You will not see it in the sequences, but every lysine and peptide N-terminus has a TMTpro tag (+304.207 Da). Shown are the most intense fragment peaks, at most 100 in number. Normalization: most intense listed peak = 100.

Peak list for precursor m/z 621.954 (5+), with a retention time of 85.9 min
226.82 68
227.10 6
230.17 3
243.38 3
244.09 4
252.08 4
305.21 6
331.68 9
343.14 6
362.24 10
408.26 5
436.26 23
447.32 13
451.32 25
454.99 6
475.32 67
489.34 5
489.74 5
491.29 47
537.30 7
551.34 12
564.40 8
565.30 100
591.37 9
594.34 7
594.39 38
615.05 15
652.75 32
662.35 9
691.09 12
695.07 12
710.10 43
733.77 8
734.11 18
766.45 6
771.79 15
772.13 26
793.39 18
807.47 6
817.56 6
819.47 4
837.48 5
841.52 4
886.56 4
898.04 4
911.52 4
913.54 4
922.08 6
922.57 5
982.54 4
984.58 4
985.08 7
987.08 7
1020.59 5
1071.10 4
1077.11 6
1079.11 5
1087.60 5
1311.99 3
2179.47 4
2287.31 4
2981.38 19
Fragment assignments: int AGD = 244.09; whole tag = 305.21; int PMN = 343.14; a_1 = 408.26; b_1 = 436.26; y_6(3+) = 454.99; a_2 = 537.30; b_2 = 565.30; y_9(3+) = 591.37; y_10(3+) = 615.05; y_11(3+) = 652.75; b_3 = 662.35; y_12(3+) = 691.09; y_13(3+) = 710.10; y_14(3+) = 733.77; y_14(3+) isotope = 734.11; y_15(3+) = 771.79; y_15(3+) isotope = 772.13; b_4 = 793.39; y_4 = 817.56; y_9(2+) = 886.56; y_10(2+) = 922.08
Match: MEPMNAGDLAFFDKIPLKR
Match probability: 0.50
Next best: MEPMNAGDIAFFDKIPLKR - 0.50
I/L variants: identical fragment masses.
Precursor neutral mass: 3104.734 Da

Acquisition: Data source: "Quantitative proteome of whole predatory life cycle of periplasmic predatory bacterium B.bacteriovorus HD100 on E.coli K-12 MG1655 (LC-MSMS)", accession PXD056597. The sample was taken from Bdellovibrio bacteriovorus HD100. Conditions of this sample: strain: HD100 and K-12 MG1655; material: cell pellet; genotype: wild type; medium: Ca/HEPES buffer. The digestion used trypsin. For these measurements the instrument was Orbitrap Fusion Lumos.